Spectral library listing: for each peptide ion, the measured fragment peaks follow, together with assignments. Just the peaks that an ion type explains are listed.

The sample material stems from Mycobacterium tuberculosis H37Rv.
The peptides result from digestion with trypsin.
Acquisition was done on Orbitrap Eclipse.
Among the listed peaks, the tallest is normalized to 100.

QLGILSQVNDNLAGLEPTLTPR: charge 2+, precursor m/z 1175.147
175.119 12 y1
214.156 13 a2
242.149 22 b2
272.173 31 y2
281.162 12 b3-H2O
284.197 11 internal-LGI
299.173 24 b3
373.223 19 y3
394.249 13 b4-H2O
395.232 28 b4-NH3
412.258 14 b4
508.316 20 b5-NH3
684.406 100 y6
813.452 34 y7
983.552 39 y9
1054.590 27 y10
1055.589 28 y10+i
1166.633 25 precursor-NH3(2+)
1281.715 22 y12
1510.784 14 y14
Posterior probability: 99%

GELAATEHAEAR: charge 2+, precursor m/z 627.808
159.077 30 a2
175.119 68 y1
187.071 33 b2
246.157 39 y2
300.156 53 b3
368.157 32 internal-TEH
407.198 21 y7(2+)
442.718 18 y8(2+)
446.236 27 y4
478.236 23 y9(2+)
534.777 18 y10(2+)
583.296 50 y5
712.336 47 y6
813.387 74 y7
884.424 100 y8
955.461 93 y9
Posterior probability: 99%

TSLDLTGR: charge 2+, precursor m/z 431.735
158.092 11 y1-NH3
161.092 33 a2
171.076 10 b2-H2O
175.119 47 y1
189.087 23 b2
232.141 9 y2
284.161 9 b3-H2O
316.159 12 y3-NH3
333.189 22 y3
446.274 67 y4
561.301 100 y5
674.385 71 y6
761.417 24 y7
Posterior probability: 99%

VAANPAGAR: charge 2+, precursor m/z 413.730
115.086 7 internal-AA-CO
141.102 6 internal-PA-CO
143.081 6 internal-AA
143.118 50 a2
158.092 17 y1-NH3
169.097 8 internal-PA
171.113 42 b2
175.119 59 y1
186.087 7 internal-AN
229.130 8 y2-NH3
236.137 32 y5(2+)
242.149 10 b3
246.156 11 y2
303.179 13 y3
357.191 16 y4-NH3
374.215 41 y4
454.243 10 y5-NH3
471.268 100 y5
568.281 7 y6-NH3
585.313 35 y6
656.351 75 y7
727.386 43 y8
Posterior probability: 99%